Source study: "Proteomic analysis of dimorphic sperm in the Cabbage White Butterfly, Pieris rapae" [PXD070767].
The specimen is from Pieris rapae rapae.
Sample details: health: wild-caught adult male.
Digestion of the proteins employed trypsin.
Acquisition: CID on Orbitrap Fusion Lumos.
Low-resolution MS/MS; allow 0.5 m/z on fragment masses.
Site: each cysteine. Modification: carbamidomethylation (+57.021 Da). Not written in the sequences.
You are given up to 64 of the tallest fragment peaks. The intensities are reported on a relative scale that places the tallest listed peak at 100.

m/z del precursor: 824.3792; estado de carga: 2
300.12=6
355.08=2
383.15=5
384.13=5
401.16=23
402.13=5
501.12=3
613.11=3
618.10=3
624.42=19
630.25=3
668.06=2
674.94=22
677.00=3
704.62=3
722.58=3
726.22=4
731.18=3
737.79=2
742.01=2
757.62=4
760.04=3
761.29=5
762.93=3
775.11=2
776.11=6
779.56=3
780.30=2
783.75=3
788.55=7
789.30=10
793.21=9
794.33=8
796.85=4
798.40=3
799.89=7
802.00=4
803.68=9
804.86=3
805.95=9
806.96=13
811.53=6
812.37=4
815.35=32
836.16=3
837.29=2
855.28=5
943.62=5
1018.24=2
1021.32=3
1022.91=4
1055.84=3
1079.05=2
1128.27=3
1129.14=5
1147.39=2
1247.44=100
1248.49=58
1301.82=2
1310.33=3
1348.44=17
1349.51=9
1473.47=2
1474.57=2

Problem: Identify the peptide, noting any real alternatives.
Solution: DALTPEDIYEYYR (99%)

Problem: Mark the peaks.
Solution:
- 501.12: y3
- 630.25: y4
- 793.21: y5
- 1021.32: y7
- 1247.44: y9
- 624.42: y9^2
- 1348.44: y10
- 674.94: y10^2
- 300.12: b3
- 401.16: b4
- 855.28: b8
- 1018.24: b9
- 1147.39: b10
- 1310.33: b11
- 1473.47: b12
- 613.11: y4-NH3
- 383.15: b4-H2O
- 815.35: precursor-H2O^2
- 402.13: b4 M+1
- 1248.49: y9 M+1
- 1349.51: y10 M+1
- 1474.57: b12 M+1

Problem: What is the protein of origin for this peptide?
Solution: Uncharacterized protein (PMACD_LOCUS7880, A0A821SVE8, Pieris macdunnoughi), residues 194 to 206.

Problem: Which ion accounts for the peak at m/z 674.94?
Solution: The peak at m/z 674.94 is y10^2: the last 10 residues (TPEDIYEYYR), charge 2+.